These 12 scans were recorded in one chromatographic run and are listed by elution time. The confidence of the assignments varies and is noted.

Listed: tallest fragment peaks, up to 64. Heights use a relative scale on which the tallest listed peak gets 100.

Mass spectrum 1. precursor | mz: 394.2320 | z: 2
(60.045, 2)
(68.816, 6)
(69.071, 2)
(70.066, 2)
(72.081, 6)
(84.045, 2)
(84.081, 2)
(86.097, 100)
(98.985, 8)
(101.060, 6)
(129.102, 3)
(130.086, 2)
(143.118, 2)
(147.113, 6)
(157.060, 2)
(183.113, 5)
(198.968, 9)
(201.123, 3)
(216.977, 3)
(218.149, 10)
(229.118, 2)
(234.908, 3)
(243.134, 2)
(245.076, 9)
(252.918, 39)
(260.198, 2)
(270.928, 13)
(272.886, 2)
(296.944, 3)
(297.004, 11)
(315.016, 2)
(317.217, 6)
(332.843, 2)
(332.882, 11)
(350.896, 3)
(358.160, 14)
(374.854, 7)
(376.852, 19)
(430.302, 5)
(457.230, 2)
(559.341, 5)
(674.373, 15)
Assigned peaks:
72.081  imm. V
84.045  imm. E-18
84.081  imm. K-17
86.097  imm. L/I
129.102  y1-18
130.086  y1-17
147.113  y1
201.123  a2
218.149  y2
229.118  b2
243.134  int(EL)
245.076  int(DE)
317.217  y3
358.160  b3
430.302  y4
457.230  int(DELV)
559.341  y5
674.373  y6
Suggested sequence: IDELVAK (95%)
Calculated mass: 786.4487 Da | Bond coverage: 6 of 6

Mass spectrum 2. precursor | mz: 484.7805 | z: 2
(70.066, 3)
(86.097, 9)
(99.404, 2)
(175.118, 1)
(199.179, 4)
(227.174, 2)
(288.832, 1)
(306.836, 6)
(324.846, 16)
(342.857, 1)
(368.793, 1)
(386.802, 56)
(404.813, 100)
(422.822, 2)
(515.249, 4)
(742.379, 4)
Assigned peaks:
70.066  imm. P
86.097  imm. L/I
175.118  y1
199.179  a2
227.174  b2
515.249  y4
742.379  y6
Suggested sequence: LLLNPQDR (55%)

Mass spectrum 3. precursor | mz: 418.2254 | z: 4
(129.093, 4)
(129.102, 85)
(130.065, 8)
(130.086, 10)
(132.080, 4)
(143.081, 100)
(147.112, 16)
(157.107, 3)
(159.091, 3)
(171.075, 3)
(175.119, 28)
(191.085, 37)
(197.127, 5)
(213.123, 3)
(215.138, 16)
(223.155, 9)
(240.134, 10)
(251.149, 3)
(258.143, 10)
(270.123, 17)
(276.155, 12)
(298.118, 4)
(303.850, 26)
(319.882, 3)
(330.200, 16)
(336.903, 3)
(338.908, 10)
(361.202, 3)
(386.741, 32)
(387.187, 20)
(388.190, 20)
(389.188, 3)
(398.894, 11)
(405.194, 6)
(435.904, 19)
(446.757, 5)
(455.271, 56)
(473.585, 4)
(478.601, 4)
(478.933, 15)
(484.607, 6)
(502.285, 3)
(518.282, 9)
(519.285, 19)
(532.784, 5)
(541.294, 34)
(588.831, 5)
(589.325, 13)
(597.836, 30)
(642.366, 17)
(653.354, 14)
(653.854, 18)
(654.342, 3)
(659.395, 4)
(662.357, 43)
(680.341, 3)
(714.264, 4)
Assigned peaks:
157.107  y1-18
175.119  y1
191.085  a2
197.127  int(IT-18)
215.138  int(IT)
223.155  int(HI-28)
240.134  int(KE-18)
251.149  int(HI)
258.143  int(KE)
303.850  y7^3+
330.200  y5^2+
361.202  y9^3+
386.741  y6^2+
398.894  y10^3+
446.757  y7-17^2+
455.271  y7^2+
484.607  y12^3+
532.784  y9-17^2+
541.294  y9^2+
588.831  y10-18^2+
589.325  y10-17^2+
597.836  y10^2+
642.366  y5-17
653.354  y11-18^2+
653.854  y11-18^2+ isotope
659.395  y5
662.357  y11^2+
Suggested sequence: SMKELGDHITNLRR (95%)
Calculated mass: 1668.8730 Da | Bond coverage: 8 of 13

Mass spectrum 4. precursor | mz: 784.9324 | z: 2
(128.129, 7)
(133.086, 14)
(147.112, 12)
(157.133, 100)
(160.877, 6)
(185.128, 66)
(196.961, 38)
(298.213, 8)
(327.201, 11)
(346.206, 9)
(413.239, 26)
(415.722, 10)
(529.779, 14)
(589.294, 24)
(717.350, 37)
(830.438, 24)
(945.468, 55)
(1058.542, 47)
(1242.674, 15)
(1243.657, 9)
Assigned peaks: none
Suggested sequence: unidentified

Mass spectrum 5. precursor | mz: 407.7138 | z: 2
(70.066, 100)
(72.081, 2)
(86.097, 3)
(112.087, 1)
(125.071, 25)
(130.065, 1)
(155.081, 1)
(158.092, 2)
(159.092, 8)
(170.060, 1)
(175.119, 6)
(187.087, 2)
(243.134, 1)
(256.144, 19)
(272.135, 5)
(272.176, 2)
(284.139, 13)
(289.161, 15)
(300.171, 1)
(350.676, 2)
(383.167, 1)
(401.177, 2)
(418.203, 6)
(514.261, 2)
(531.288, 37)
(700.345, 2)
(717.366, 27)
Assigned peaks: none
Suggested sequence: not identified

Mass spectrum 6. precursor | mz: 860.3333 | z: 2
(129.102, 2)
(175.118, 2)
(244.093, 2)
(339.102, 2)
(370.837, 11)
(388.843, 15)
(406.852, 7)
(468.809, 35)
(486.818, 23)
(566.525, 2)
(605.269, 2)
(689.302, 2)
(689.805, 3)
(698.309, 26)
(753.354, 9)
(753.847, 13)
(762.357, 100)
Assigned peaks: none
Suggested sequence: no reliable match

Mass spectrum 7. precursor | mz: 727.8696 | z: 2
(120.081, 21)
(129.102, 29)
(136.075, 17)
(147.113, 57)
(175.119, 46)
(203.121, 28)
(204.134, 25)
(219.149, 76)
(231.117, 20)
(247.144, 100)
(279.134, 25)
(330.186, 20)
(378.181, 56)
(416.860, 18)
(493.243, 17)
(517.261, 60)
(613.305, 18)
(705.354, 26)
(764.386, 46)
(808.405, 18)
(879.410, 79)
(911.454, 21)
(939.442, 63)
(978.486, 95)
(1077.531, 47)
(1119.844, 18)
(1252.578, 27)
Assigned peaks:
120.081  imm. F
175.119  y1
203.121  int(VM-28)
219.149  a2
231.117  int(VM)
247.144  b2
378.181  b3
764.386  y7
879.410  y8
978.486  y9
Suggested sequence: FVMVVDSSNTSLR (99%)
Calculated mass: 1453.7235 Da | Bond coverage: 6 of 12

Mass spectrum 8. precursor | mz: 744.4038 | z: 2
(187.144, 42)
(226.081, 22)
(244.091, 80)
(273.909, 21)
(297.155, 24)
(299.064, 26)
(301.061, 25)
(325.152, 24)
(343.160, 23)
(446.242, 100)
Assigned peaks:
226.081  b2-18
244.091  b2
325.152  b3-18
343.160  b3
446.242  y4
Suggested sequence: ENVIMTQILPCVK (85%)
Calculated mass: 1486.7888 Da | Bond coverage: 3 of 12

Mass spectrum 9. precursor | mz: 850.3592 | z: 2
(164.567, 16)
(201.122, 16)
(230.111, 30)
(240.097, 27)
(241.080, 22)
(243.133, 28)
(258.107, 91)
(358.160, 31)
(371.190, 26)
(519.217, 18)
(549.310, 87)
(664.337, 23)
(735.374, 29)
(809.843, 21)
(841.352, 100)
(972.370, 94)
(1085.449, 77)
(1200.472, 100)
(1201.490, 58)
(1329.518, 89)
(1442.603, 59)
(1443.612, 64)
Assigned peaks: none
Suggested sequence: no confident match

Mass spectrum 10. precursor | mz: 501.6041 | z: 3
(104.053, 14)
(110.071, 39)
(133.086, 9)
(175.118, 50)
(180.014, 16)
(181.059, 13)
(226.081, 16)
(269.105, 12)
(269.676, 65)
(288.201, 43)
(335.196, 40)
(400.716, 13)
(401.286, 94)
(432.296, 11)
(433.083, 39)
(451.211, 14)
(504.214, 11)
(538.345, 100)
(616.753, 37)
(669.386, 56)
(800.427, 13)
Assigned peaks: none
Suggested sequence: no reliable match

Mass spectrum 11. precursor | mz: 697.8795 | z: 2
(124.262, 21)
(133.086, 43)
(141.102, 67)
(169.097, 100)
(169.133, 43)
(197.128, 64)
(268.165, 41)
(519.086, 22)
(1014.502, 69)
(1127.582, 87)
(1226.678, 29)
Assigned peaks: none
Suggested sequence: unassigned

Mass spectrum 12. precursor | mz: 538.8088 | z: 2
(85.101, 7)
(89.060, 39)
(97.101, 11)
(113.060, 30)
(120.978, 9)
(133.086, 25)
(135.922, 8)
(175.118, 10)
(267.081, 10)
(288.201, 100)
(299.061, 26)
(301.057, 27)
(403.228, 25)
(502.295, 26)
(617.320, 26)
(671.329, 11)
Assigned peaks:
175.118  y1
288.201  y2
403.228  y3
502.295  y4
Suggested sequence: ASFVIGVDLR (75%)

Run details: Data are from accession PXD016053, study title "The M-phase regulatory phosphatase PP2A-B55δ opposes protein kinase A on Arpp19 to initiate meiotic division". Organism: Xenopus laevis. The study asks which phosphatase dephosphorylates Arpp19 at serine 109 to release Xenopus oocytes from prophase arrest in response to progesterone, and identifies PP2A-B55δ. Proteomic analysis by LC-MS/MS was used in support of this work. The proteins had been digested by trypsin. The data come from Q Exactive Plus.